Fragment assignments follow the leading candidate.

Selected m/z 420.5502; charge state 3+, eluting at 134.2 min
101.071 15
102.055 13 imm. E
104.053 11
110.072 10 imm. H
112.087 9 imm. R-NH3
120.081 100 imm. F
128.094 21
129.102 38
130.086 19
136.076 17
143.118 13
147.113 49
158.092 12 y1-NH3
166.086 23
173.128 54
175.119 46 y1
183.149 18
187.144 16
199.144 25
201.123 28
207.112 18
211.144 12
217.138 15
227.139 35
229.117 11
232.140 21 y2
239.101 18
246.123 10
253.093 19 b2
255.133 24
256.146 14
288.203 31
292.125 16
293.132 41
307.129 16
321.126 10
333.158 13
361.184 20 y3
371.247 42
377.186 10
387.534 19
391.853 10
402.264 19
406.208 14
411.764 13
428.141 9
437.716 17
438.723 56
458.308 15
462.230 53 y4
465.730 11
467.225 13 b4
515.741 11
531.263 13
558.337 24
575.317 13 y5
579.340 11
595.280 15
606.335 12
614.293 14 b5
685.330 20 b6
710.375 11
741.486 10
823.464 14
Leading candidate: DHTLFALTEGR
Probability correct: 99%
PTMs: none
Chemical formula: C55H86N16O18
Calculated monoisotopic mass: 1258.6306 Da
Precursor mass error: -1.4 ppm
Explained intensity: 27%
Backbone bonds with an ion: 8 of 10
Observed mass: 1258.629 Da

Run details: The enzyme used for digestion was trypsin. Tandem mass spectra were obtained on Q Exactive by means of HCD fragmentation.